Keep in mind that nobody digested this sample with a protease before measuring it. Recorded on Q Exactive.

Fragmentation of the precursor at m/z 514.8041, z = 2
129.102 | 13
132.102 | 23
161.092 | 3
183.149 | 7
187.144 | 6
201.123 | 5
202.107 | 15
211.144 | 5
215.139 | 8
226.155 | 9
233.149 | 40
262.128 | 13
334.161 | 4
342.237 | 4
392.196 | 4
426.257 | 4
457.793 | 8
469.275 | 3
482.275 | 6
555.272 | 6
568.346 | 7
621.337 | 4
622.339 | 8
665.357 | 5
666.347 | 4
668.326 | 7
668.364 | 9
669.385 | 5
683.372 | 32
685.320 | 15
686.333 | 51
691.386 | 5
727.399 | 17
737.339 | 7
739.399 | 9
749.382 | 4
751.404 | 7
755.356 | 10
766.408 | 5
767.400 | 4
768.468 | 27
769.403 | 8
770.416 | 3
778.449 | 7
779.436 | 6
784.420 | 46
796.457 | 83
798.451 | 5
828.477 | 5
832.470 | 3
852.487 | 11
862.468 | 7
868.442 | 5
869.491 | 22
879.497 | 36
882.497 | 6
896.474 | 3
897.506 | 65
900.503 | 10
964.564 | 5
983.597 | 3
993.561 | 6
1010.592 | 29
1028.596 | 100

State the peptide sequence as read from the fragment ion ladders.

A precursor at m/z 514.8041 with charge 2+ means a neutral mass of 1027.594 Da.

y ladder from the C-terminus, baseline water + proton = 19.018:
y1 132.102: +113.084 = L/I
y2 233.149: +101.047 = T
y? 900.503: +667.354 = a gap that this step does not resolve
Going from the last y ion to the whole peptide (MH+): 128.10 = K

b ions read from the N-terminal end; the starting point is a proton (1.007):
b2 226.155: +225.148 = a gap (could be K + P, in either order)
b4 469.275: +243.120 = a gap (could be D + K, or G + W, or R + S, in either order)
b5 568.346: +99.071 = V
b6 683.372: +115.026 = D
b7 796.457: +113.085 = L/I
b8 897.506: +101.049 = T
From the final b ion to the full peptide (MH+, water subtracted): 113.08 = L/I

b 226.155 plus y 900.503 differs from the neutral mass plus two protons by 97.05 = P

Sequence with mass gaps: KP(243.120 Da)VDLTL. L is written for L/I.

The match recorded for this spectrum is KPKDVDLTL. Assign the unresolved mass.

The gap of 243.120 is KD, calculated 243.122.
The whole peptide comes to 1027.591 Da, against 1027.594 measured.

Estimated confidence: 99%
Matched peaks:
  132.102 y1
  233.149 y2
  900.503 y8
  226.155 b2
  469.275 b4
  568.346 b5
  683.372 b6
  796.457 b7
  897.506 b8
  215.139 y2-H2O
  882.497 y8-H2O
  665.357 b6-H2O
  666.347 b6-NH3
  778.449 b7-H2O
  779.436 b7-NH3
  879.497 b8-H2O
  1028.596 prec
  668.364 PKDVDL internal